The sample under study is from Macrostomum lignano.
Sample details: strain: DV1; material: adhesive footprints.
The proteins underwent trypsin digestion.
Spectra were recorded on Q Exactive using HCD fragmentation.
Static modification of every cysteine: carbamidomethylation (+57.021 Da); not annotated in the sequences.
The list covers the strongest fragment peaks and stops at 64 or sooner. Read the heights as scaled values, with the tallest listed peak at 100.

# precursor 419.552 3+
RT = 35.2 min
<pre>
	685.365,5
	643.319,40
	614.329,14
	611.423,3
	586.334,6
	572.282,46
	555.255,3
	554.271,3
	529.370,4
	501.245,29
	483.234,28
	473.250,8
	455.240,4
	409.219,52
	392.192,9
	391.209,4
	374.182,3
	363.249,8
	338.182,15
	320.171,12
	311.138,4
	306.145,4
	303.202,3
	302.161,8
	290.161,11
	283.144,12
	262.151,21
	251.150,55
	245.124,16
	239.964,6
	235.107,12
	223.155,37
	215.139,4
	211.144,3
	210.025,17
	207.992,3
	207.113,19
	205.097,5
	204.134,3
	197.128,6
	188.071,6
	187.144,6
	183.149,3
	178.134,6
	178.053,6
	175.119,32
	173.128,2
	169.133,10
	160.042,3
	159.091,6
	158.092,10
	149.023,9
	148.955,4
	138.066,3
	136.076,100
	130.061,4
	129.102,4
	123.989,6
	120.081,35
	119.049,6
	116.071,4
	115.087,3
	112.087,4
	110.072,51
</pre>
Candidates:
1. HISYIAYFSR, probability 99%
Mods: none | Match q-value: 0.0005 | Neutral mass: 1255.634 Da | Order taken from the database: H1-I2
Assigned peaks: 110.072 = immonium H | 112.087 = immonium R-NH3 | 120.081 = immonium F | 136.076 = immonium Y | 158.092 = y1-NH3 | 175.119 = y1 | 207.113 = int(AY-CO) | 223.155 = a2 | 235.107 = int(AY) | 245.124 = y2-NH3 | 251.150 = b2 | 262.151 = y2 | 283.144 = int(YF-CO) | 311.138 = int(YF) | 320.171 = b3-H2O | 338.182 = b3 | 391.209 = y3-H2O | 392.192 = y3-NH3 | 409.219 = y3 | 473.250 = a4 | 483.234 = b4-H2O | 501.245 = b4 | 554.271 = y4-H2O | 555.255 = y4-NH3 | 572.282 = y4 | 586.334 = a5 | 614.329 = b5 | 643.319 = y5 | 685.365 = b6